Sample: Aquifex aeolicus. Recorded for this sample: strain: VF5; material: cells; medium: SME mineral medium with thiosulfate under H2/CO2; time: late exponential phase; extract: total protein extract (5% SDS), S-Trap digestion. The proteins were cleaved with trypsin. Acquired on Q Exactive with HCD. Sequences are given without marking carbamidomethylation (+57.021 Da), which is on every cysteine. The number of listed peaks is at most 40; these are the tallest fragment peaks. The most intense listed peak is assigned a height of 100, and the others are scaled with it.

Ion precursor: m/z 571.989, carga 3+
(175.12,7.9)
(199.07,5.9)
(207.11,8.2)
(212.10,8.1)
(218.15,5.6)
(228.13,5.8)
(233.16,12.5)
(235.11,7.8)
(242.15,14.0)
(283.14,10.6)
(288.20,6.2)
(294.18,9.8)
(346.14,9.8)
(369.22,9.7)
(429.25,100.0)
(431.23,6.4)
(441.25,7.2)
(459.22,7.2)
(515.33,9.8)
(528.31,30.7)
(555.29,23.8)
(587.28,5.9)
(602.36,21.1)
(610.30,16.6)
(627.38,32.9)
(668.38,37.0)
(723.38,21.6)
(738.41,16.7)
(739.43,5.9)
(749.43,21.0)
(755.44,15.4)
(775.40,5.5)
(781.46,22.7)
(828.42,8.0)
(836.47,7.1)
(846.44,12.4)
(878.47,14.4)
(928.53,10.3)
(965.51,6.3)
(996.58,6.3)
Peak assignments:
  218.15 y2
  429.25 y4
  528.31 y5
  627.38 y6
  755.44 y7
  996.58 y10
  242.15 b3
  775.40 b8
  846.44 b9
  738.41 y7-NH3
  828.42 b9-H2O
  207.11 int. SF-CO
  212.10 int. PN
  228.13 int. QV
  235.11 int. SF
  283.14 int. PNA
Top candidate: AGLSFLEGALQVVPNAK, probability 0.99
Elemental formula: C78H128N20O23 | Matched intensity: 48% | Backbone bonds with an ion: 9 of 16 | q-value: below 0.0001 | Protein match: Uracil phosphoribosyltransferase (upp, O67914) | Location: 78-94 | Protein's organism: Aquifex aeolicus | Precursor neutral mass: 1712.945 Da
Probable second peptide in the scan: IIHMDLLEFSNIIR (3+, m/z 571.98): y1 175.12, y2 288.20, y4 515.33, y5 602.36, b5 610.30, b6 723.38, y6 749.43, b7 836.47, y7 878.47, b8 965.51